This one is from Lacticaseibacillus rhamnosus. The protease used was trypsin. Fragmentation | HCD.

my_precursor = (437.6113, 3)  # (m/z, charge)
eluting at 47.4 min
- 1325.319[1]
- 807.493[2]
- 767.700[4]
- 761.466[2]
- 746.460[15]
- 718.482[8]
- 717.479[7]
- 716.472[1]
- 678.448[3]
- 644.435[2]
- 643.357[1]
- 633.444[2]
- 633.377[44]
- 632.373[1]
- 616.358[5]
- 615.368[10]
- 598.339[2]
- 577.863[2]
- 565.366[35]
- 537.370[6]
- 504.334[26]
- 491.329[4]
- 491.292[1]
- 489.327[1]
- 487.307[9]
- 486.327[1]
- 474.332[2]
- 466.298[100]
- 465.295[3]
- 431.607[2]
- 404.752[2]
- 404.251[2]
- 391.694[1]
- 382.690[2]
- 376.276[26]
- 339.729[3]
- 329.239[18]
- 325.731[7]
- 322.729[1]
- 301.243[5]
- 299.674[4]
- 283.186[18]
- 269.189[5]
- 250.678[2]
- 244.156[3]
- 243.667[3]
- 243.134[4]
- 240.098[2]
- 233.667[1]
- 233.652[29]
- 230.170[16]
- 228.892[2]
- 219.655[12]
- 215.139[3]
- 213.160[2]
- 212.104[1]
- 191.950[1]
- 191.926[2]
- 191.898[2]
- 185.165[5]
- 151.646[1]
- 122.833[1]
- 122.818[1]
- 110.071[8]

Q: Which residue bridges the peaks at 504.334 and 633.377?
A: Taking the difference yields 129.043, in agreement with glutamate (E), residue mass 129.043.

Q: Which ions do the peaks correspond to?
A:
- Imm-H, 110.071
- internal VI-CO, 185.165
- internal VI, 213.160
- internal IE-CO, 215.139
- intact tag, 230.170
- b2^2+, 233.652
- internal IE, 243.134
- y2-NH3^2+, 244.156
- b3^2+, 283.186
- a1, 301.243
- b1, 329.239
- b4^2+, 339.729
- y1, 376.276
- b5^2+, 404.251
- b5^2+ isotope, 404.752
- precursor-H2O^3+, 431.607
- b2, 466.298
- y2-H2O, 486.327
- y2-NH3, 487.307
- y2, 504.334
- a3, 537.370
- b3, 565.366
- y3-H2O, 615.368
- y3, 633.377
- b4, 678.448
- y4, 746.460
- b5, 807.493

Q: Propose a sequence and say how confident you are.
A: [+229.1629]-VHVIEQK[+229.1629]
Estimated probability: 0.99

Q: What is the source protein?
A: Large ribosomal subunit protein bL9 (rplI, A0A2A5L320), residues 145 to 151.

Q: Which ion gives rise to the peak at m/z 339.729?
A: The annotation at m/z 339.729 is b4^2+, which stands for the first 4 residues (VHVI), charge 2+.